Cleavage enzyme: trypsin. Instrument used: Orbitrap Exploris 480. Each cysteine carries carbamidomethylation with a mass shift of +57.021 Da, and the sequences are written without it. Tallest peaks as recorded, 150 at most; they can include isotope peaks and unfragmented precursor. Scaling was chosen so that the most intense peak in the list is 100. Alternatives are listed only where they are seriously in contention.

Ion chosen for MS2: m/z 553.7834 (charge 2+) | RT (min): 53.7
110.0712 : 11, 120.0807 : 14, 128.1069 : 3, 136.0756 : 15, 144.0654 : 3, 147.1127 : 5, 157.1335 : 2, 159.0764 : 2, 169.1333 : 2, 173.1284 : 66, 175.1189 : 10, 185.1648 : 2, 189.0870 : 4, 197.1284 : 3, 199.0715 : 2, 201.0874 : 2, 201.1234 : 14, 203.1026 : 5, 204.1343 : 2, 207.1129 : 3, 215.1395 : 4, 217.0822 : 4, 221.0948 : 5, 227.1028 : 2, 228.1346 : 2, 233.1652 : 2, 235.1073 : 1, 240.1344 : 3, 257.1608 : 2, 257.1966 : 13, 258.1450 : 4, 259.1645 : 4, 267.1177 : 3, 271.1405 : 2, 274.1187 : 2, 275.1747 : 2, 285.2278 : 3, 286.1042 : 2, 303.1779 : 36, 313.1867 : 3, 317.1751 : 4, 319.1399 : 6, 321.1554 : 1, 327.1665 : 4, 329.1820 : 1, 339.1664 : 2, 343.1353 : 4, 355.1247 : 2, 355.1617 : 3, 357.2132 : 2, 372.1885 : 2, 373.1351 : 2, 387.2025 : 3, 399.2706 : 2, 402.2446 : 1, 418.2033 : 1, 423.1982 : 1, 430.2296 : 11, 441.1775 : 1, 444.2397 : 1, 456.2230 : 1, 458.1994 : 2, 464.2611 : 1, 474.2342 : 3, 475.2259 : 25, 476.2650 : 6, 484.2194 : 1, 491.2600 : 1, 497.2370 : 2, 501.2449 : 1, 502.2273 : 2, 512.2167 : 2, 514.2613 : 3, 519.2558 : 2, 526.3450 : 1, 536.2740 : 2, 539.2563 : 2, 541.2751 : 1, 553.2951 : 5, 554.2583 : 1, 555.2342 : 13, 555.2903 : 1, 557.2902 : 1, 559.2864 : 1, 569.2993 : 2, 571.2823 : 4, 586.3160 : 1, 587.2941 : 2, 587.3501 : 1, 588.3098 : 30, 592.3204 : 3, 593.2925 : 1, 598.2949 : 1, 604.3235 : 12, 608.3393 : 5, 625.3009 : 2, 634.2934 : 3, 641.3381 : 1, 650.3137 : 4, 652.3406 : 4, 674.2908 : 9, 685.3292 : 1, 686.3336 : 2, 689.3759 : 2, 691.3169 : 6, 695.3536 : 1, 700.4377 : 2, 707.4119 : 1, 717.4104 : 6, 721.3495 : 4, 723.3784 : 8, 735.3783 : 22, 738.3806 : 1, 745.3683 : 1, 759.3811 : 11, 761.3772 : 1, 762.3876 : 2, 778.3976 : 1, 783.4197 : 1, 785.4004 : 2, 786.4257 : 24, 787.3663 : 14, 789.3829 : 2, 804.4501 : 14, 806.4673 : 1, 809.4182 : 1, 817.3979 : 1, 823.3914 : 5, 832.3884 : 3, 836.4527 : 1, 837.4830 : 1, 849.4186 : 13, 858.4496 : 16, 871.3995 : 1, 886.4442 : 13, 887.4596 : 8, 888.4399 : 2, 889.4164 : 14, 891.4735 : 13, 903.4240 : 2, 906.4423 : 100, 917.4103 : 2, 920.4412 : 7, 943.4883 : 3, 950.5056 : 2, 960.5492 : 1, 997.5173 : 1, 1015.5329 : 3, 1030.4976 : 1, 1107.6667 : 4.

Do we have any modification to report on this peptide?
None to report.

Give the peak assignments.
120.0807 -> Imm-F | 173.1284 -> a2 | 175.1189 -> y1 | 201.1234 -> b2 | 240.1344 -> b3-H2O | 258.1450 -> b3 | 303.1779 -> y2 | 319.1399 -> GNF internal | 355.1617 -> b4-NH3 | 372.1885 -> b4 | 418.2033 -> y3 | 458.1994 -> y4-NH3 | 475.2259 -> y4 | 491.2600 -> a5 | 501.2449 -> b5-H2O | 502.2273 -> b5-NH3 | 519.2558 -> b5 | 571.2823 -> y5-NH3 | 588.3098 -> y5 | 735.3783 -> y6 | 787.3663 -> b8-NH3 | 832.3884 -> y7-NH3 | 849.4186 -> y7 | 888.4399 -> y8-H2O | 889.4164 -> y8-NH3 | 906.4423 -> y8

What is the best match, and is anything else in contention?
{"SIGNFIGDQR": "99%"}

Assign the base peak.
The signal at m/z 906.4423 is annotated y8: the last 8 residues (GNFIGDQR), charge 1+.